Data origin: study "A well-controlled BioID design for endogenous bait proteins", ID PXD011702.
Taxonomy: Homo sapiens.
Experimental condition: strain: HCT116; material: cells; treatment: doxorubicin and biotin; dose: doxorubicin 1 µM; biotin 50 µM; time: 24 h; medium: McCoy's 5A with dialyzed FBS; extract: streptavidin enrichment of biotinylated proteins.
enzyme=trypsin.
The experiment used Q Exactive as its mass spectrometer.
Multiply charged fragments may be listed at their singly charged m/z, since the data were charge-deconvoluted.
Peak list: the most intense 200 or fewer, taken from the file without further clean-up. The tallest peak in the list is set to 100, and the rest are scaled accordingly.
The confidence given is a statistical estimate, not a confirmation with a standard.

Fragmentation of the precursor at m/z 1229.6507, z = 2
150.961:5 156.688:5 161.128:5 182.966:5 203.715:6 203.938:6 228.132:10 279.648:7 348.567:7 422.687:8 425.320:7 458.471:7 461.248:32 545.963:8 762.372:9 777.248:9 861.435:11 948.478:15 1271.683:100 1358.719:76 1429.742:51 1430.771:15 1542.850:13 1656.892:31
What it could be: {"LNVTSTWNLASPLLSVSVDGTQR": "90%"}
Mods: none; Calculated monoisotopic mass: 2457.2864 Da; Precursor mass error: +0.2 ppm; Share of listed intensity explained: 78%; Backbone bonds with an ion: 10 of 22; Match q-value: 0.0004; Protein match: Propionyl-CoA carboxylase alpha chain, mitochondrial (PCCA, P05165); Position in protein: 590-612; Observed mass: 2457.287 Da; Order taken from the database: L1-N2, V3-W7, P12-L14, S17-D19, G20-R23
Assigned peaks: 461.248 [y4], 762.372 [y7], 861.435 [y8], 948.478 [y9], 1271.683 [y12], 1358.719 [y13], 1429.742 [y14], 1542.850 [y15], 1656.892 [y16], 228.132 [b2]